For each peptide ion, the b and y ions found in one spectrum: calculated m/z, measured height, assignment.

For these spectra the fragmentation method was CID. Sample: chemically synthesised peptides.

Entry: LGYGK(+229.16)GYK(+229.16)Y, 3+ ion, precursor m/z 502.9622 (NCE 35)
171.113 4 b2
182.081 4 y1
334.176 8 b3
351.705 8 y3++
374.731 25 b5++
380.216 2 y4++
391.198 6 b4
403.242 8 b6++
484.774 48 b7++
539.339 81 y2
558.845 31 y5++
587.355 100 y6++
663.403 21 b8++
668.887 23 y7++
697.398 46 y8++
702.402 23 y3
748.456 4 b5
759.424 58 y4

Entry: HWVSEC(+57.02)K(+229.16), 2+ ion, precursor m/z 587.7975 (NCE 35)
324.146 58 b2
376.276 9 y1
423.214 14 b3
426.228 1 y5++
510.246 11 b4
519.268 23 y6++
536.306 18 y2
639.289 5 b5
665.349 9 y3
752.381 77 y4
799.319 4 b6
851.449 100 y5
1037.529 12 y6

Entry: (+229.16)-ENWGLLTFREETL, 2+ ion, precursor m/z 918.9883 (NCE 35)
359.213 25 b1
473.256 28 b2
491.235 1 y4
647.336 12 y5
659.335 31 b3
673.875 32 b9++
682.864 5 y11++
716.357 53 b4
738.396 27 b10++
794.404 36 y6
802.917 100 b11++
829.441 74 b5
853.441 33 b12++
895.452 35 y7
942.525 64 b6
1008.536 35 y8
1043.572 36 b7
1121.620 15 y9
1178.642 61 y10
1190.641 10 b8
1346.742 3 b9
1364.721 29 y11
1475.784 1 b10
1478.764 41 y12
1604.827 2 b11

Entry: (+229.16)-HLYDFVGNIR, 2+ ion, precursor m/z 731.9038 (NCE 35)
288.203 3 y2
367.229 19 b1
402.246 1 y3
453.240 3 b5++
459.267 4 y4
480.313 11 b2
502.774 3 b6++
531.284 4 b7++
558.336 5 y5
588.306 4 b8++
643.377 11 b3
644.848 6 b9++
705.404 100 y6
758.403 64 b4
820.431 10 y7
905.472 8 b5
983.495 24 y8
1004.540 7 b6
1061.562 3 b7
1096.579 20 y9
1175.605 6 b8
1288.689 6 b9

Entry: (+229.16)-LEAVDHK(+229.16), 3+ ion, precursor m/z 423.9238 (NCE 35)
188.642 1 y1++
257.171 81 y2++
314.684 40 y3++
343.254 4 b1
364.219 6 y4++
376.276 100 y1
399.737 30 y5++
447.748 45 b6++
464.258 2 y6++
472.297 28 b2
513.335 34 y2
543.334 51 b3
628.362 17 y3
642.402 32 b4
757.429 71 b5

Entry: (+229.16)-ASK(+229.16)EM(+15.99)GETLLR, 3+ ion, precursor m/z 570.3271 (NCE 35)
437.774 25 b4++
711.389 50 b9++
745.497 50 b3
767.931 100 b10++

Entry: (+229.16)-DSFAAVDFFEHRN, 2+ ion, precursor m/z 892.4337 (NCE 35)
345.197 17 b1
426.221 21 y3
432.229 6 b2
555.263 2 y4
579.298 12 b3
603.289 2 y10++
650.335 19 b4
676.823 4 y11++
702.332 6 y5
720.339 5 y12++
721.372 24 b5
748.356 5 b11++
820.440 21 b6
826.407 59 b12++
849.400 79 y6
935.467 100 b7
964.427 12 y7
1063.496 9 y8
1082.536 10 b8
1134.533 10 y9
1205.570 9 y10
1229.604 9 b9
1352.638 4 y11
1358.647 33 b10
1439.670 16 y12
1495.706 4 b11

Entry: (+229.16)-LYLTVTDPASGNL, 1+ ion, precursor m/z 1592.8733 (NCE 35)
506.318 6 b2
558.288 2 y6
619.402 10 b3
720.449 13 b4
819.518 13 b5
920.565 11 b6
1035.592 100 b7
1132.645 1 b8
1203.682 6 b9
1290.714 3 b10
1347.736 2 b11
1461.779 9 b12

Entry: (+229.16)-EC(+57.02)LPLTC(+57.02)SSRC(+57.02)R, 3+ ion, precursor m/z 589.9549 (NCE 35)
175.119 4 y1
246.129 4 y3++
333.161 6 y5++
335.150 8 y2
359.213 11 b1
413.176 6 y6++
463.700 9 y7++
491.251 6 y3
519.243 32 b2
520.242 8 y8++
568.769 100 y9++
578.283 49 y4
625.311 11 y10++
632.328 79 b3
665.315 6 y5
705.326 34 y11++
717.358 19 b10++
729.380 6 b4
797.373 32 b11++
825.345 2 y6
842.464 17 b5
926.393 6 y7
943.512 6 b6

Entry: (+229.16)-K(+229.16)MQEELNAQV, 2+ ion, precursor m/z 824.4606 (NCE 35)
552.810 10 b5++
587.428 3 b1
609.352 12 b6++
666.373 45 b7++
701.892 48 b8++
718.469 1 b2
765.921 100 b9++
802.394 1 y7
846.527 2 b3
975.570 4 b4
1104.612 4 b5
1217.696 6 b6
1331.739 3 b7
1402.776 5 b8

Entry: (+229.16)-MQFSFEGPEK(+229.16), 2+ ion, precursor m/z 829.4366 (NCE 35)
361.211 18 b1
376.276 27 y1
489.269 30 b2
505.318 2 y2
602.371 22 y3
636.338 23 b3
659.393 100 y4
723.370 23 b4
788.435 22 y5
870.438 18 b5
935.504 20 y6
999.481 75 b6
1022.536 33 y7
1056.502 19 b7
1169.604 25 y8
1282.598 20 b9
1297.663 16 y9